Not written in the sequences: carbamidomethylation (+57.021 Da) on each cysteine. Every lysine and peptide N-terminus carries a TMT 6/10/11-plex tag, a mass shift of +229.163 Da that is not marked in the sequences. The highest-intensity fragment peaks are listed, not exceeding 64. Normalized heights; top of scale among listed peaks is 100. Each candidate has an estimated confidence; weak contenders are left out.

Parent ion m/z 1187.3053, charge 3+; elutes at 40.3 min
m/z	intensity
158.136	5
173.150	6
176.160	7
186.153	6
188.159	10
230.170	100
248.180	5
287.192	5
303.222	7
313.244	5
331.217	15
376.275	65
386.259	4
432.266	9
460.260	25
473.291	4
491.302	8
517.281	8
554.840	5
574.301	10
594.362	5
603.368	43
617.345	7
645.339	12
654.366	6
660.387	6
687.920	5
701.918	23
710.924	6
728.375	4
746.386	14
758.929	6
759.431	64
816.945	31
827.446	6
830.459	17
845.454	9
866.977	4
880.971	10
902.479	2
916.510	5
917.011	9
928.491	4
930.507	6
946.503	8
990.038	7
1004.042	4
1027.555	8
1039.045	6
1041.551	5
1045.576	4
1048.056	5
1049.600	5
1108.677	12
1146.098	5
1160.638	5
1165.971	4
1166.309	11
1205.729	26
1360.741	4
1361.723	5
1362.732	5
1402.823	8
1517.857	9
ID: TEGGATVTVKDDQVFSM(ox)NPPKYDK - 0.99
Mods: oxidation on M17
Molecular formula: C146[13C]16H259N33[15N]4O49S
Cleavages seen: 21 of 23
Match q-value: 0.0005
Precursor neutral mass: 3558.894 Da
Residues the ladder does not order: S16-M17, P20-K21
Ion assignments: 376.28 (y1+) | 491.30 (y2+) | 654.37 (y3+) | 1108.68 (y5+) | 554.84 (y5++) | 1205.73 (y6+) | 603.37 (y6++) | 660.39 (y7++) | 331.22 (b1+) | 460.26 (b2+) | 517.28 (b3+) | 574.30 (b4+) | 645.34 (b5+) | 746.39 (b6+) | 845.45 (b7+) | 946.50 (b8+) | 1045.58 (b9+) | 1402.82 (b10+) | 701.92 (b10++) | 1517.86 (b11+) | 759.43 (b11++) | 816.95 (b12++) | 880.97 (b13++) | 930.51 (b14++) | 1004.04 (b15++) | 473.29 (y2-H2O+) | 594.36 (y6-H2O++) | 728.38 (b6-H2O+) | 827.45 (b7-H2O+) | 928.49 (b8-H2O+) | 1027.56 (b9-H2O+) | 1039.05 (b16-NH3++) | 303.22 (a1+) | 432.27 (a2+) | 617.35 (a5+) | 1165.97 (parent-CH4SO+++) | 830.46 (internal PPKYD) | 230.17 (tag ion) | 1166.31 (parent-CH4SO+++ iso1)

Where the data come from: Species of origin: Mus musculus. The sample: strain: C57BL/6 background; material: tibialis anterior muscle; health: mixed: healthy and Duchenne muscular dystrophy models; multiplexed genotypes: wild type, mdx, mdx52 (3 mice each); fraction: IEF fraction 52. For digestion, trypsin was used. Mass spectrometer Q Exactive, fragmentation HCD.